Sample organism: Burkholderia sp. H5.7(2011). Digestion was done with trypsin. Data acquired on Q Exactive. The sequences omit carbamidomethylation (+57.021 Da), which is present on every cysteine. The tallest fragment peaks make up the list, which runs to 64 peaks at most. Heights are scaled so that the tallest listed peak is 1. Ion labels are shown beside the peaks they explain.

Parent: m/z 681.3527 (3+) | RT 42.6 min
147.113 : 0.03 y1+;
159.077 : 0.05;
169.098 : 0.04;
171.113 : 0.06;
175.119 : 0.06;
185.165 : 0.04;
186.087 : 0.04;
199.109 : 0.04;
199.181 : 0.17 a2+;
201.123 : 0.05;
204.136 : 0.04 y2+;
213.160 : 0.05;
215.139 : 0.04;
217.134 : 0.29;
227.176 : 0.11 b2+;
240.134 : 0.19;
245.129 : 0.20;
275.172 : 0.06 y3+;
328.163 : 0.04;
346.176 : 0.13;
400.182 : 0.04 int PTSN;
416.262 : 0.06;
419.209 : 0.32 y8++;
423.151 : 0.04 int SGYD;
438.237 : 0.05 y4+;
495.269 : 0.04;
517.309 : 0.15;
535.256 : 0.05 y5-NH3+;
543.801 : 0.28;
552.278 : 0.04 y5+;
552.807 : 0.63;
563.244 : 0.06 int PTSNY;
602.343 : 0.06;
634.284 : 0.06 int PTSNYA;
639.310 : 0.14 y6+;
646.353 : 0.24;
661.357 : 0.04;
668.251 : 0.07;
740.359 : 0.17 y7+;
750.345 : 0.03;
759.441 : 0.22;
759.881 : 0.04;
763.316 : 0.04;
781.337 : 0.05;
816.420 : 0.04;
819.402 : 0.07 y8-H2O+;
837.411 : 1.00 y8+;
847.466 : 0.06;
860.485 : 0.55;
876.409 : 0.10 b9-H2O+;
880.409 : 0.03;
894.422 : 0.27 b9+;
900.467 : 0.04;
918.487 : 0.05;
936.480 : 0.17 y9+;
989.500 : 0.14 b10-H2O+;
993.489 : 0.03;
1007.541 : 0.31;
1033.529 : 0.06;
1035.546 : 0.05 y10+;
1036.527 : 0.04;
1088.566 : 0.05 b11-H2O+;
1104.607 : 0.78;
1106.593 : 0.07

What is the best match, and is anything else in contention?
#1 LLTGSSGYDIVVPTSNYAGK (very strong)

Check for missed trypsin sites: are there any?
Missed sites: 0.

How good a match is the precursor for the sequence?
m/z (calc) = 681.3529; error = -0.3 ppm.